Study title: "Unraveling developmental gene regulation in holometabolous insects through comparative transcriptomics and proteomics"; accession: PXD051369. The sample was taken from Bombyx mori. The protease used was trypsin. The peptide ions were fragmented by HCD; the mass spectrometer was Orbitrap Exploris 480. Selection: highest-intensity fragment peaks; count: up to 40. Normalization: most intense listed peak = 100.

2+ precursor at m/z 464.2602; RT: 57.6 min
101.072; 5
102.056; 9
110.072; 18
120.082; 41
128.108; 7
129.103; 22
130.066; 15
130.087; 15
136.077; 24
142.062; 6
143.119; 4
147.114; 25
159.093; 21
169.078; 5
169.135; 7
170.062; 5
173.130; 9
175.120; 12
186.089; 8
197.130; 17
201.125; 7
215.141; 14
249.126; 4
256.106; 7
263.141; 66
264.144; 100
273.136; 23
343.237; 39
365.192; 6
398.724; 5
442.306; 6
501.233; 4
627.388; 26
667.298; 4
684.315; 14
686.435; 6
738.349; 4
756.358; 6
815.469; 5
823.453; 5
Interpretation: NWGQVPVK, 0.99
Mods: none; Error: +9.1 ppm; Explained intensity: 30%; Backbone bonds with an ion: 4 of 7; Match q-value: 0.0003; Organism: Bombyx mori; Measured neutral mass: 926.506 Da
Peaks accounted for:
101.072,immonium Q
129.103,y1-H2O
130.087,y1-NH3
147.114,y1
159.093,immonium W
273.136,a2
343.237,y3
398.724,y7-NH3^2
442.306,y4
627.388,y6